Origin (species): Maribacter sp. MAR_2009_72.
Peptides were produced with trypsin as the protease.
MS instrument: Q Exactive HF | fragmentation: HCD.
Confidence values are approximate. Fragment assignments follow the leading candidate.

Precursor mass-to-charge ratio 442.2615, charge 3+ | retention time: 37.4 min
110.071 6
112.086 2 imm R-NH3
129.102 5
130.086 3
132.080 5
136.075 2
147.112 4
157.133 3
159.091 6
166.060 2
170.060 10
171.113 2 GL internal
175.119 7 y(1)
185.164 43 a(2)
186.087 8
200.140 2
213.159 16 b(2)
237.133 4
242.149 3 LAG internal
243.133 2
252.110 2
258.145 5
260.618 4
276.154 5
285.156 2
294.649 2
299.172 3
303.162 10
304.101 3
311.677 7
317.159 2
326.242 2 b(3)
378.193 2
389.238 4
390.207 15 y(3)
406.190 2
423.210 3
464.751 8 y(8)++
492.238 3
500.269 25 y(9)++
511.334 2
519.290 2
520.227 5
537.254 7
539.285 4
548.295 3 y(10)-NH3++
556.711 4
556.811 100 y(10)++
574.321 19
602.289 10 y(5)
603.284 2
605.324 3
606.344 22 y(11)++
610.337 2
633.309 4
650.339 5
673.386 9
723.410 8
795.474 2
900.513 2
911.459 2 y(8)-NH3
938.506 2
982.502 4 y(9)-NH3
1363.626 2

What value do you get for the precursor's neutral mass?
Using (m/z − 1.00728) × 3, the mass is 1323.763 Da.

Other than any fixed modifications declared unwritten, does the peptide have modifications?
Modifications to report: none.

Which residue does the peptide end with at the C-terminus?
Arginine, R.

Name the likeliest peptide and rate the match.
IVLAGLRPDSQR
Confidence: firm, 99%
Apparently also in the isolation window: WVHNIVGQIEK [z=3] - y(1) 147.112, y(2) 276.154, y(3) 389.238, b(3) 423.210, b(4) 537.254, y(5) 574.321, b(5) 650.339, y(6) 673.386, y(8) 900.513